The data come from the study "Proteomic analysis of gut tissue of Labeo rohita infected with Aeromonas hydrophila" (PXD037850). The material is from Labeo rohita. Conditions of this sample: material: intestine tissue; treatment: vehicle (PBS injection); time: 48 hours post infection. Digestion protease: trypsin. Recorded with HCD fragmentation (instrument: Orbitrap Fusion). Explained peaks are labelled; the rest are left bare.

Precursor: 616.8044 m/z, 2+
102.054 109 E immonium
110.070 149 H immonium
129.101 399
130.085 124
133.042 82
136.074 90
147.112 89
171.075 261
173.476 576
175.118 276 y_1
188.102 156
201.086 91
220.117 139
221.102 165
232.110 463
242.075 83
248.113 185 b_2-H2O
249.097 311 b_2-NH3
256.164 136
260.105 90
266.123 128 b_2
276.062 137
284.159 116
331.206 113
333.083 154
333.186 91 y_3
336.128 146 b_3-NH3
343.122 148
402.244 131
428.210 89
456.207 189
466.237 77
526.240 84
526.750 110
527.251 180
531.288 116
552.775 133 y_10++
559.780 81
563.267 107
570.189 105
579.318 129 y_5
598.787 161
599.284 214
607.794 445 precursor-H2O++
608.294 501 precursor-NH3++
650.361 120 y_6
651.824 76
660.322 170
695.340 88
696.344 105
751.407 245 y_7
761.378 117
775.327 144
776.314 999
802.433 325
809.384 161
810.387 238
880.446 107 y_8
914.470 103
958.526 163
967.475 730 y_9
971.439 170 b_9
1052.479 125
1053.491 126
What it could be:
1. QHSETAFVASR (prob. 0.99)
Mass error: -0.2 ppm | Explained intensity: 33% | Bond coverage: 9 of 10 | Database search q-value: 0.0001 | Organism: Labeo rohita